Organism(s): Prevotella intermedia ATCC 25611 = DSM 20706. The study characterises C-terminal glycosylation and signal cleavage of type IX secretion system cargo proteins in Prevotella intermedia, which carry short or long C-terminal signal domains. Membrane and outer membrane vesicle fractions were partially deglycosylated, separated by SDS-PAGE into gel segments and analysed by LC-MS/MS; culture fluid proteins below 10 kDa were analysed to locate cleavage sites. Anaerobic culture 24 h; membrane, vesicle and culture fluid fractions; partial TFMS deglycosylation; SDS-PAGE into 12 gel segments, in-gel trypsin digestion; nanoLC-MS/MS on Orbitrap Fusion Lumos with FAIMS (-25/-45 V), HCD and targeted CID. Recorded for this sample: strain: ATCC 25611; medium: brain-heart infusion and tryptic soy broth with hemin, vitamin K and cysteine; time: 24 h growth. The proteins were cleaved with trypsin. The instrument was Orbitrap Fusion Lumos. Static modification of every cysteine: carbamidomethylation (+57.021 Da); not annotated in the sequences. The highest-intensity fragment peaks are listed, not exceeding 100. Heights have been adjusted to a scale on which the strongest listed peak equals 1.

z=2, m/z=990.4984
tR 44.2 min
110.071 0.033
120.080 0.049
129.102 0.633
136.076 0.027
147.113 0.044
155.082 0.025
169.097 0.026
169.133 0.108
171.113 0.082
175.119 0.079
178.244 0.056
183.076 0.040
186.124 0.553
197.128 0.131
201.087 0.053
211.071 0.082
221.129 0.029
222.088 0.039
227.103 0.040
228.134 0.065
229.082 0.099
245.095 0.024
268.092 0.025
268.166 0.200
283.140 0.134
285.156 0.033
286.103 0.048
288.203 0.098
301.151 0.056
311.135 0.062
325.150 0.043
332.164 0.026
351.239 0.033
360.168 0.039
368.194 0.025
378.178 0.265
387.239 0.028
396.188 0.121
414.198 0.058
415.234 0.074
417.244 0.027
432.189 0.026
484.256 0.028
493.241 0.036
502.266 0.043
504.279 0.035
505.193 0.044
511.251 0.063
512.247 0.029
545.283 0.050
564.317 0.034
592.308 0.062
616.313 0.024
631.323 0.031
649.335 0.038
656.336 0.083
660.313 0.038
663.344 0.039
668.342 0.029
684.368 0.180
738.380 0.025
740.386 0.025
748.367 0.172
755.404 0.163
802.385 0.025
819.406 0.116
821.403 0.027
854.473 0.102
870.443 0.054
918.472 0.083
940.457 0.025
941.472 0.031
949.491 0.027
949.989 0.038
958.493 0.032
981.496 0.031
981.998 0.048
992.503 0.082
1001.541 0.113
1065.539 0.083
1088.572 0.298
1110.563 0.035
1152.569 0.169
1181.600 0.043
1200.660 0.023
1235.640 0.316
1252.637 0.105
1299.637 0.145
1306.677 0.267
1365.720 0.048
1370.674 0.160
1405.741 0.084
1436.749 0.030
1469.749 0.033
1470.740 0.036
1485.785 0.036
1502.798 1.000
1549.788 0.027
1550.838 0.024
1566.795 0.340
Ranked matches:
1. [+42.0106]-ADGKPVAFSFVAPM[+15.9949]SELR - 0.85
Elemental formula: C89H138N22O27S | Calculated mass: 1978.9822 Da | Error: -0.0 ppm | Intensity explained: 59% | Backbone bonds with an ion: 15 of 17 | Protein match: Large ribosomal subunit protein bL25 (rplY, A0A2M8TU77) | Precursor neutral mass: 1978.982 Da
Identified fragments: imm(F) 120.080, y1 175.119, a2 201.087, b2-H2O 211.071, b2 229.082, b3-H2O 268.092, internal PVA 268.166, b3 286.103, y2 288.203, internal DGK 301.151, b4-H2O 396.188, b4 414.198, internal PVAF 415.234, y3 417.244, b5-H2O 493.241, internal PVAFS 502.266, y4 504.279, b5 511.251, b6-H2O 592.308, internal PVAFSF 649.335, b13-H2O++ 656.336, b7-H2O 663.344, y6-CH4SO 684.368, y6 748.367, y7-CH4SO 755.404, y7 819.406, y8-CH4SO 854.473, y8 918.472, precursor-CH4SO++ 958.493, precursor-H2O++ 981.496, precursor-H2O++ M+1 981.998, y9-CH4SO 1001.541, y9 1065.539, y10-CH4SO 1088.572, y10 1152.569, y11-CH4SO 1235.640, y11 1299.637, y12-CH4SO 1306.677, y12 1370.674, y13-CH4SO 1405.741, y13 1469.749, y13 M+1 1470.740, y14-CH4SO 1502.798, y14 1566.795